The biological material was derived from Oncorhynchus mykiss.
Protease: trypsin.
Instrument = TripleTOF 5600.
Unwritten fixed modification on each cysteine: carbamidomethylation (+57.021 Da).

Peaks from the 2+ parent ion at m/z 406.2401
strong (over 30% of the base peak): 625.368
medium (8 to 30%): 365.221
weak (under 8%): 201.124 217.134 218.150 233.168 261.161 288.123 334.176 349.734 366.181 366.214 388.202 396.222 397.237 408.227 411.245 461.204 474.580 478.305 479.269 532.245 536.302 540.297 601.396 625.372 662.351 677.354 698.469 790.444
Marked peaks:
201.124 y2-NH3
218.150 y2
334.176 b3
365.221 y3
397.237 precursor-H2O++
478.305 y4
625.372 y5
Top hit: SVFIFAK [0.99]
Modifications: none
Formula: C41H62N8O9
Calculated monoisotopic mass: 810.4640 Da
Matched intensity: 19%
From protein: glutathione transferase (gstt1a, A0A060WR63)
Protein positions: 16-22
Protein's organism: Oncorhynchus mykiss
Order taken from the database: S1-V2, A6-K7